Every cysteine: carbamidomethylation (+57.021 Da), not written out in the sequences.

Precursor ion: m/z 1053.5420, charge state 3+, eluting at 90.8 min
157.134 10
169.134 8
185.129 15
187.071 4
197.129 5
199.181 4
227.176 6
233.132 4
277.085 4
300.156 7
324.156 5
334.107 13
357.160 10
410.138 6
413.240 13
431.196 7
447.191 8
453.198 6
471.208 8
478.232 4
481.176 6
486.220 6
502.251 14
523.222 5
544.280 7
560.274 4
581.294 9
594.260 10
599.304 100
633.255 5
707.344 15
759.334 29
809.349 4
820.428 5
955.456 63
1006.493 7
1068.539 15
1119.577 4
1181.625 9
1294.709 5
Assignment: ALIDMYIEGIADLGEM[Oxidation]ILLLPVCPPEEK
Confidence in the match: 0.99
Alternatives: none close
PTMs: oxidation on M16
Theoretical neutral mass: 3157.6001 Da
Precursor mass error: +1.3 ppm
Neutral mass: 3157.604 Da
Order taken from the database: A1-L2, I3-D4, E8-G9, A11-I17, P21-V22, P25-K28
Identified fragments:
mz,ion
502.25,y4
599.30,y5
300.16,y5++
759.33,y6
955.46,y8
478.23,y8++
1068.54,y9
1181.63,y10
1294.71,y11
185.13,b2
413.24,b4
544.28,b5
707.34,b6
820.43,b7
1006.49,b9
1119.58,b10
581.29,y5-H2O
157.13,a2
169.13,int(PV-CO)
187.07,int(EG)
197.13,int(PV)
199.18,int(LI-CO)
227.18,int(LI)
277.09,int(EM[Oxidation])
324.16,int(PPE)
334.11,int(GEM[Oxidation])
357.16,int(PVC)
410.14,int(DMY)
447.19,int(LGEM[Oxidation])
453.20,int(PPEE)
523.22,int(IDMY)

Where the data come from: Material from Homo sapiens was analysed. Recorded for this sample: clinical group: histologically normal; time: fetal; material: ovary; extract: SDS-PAGE gel protein fractionation; method: gel fractionation, LTQ Orbitrap Velos; fraction: 20. Protein digestion was performed with trypsin. Note that fragmentation was by HCD.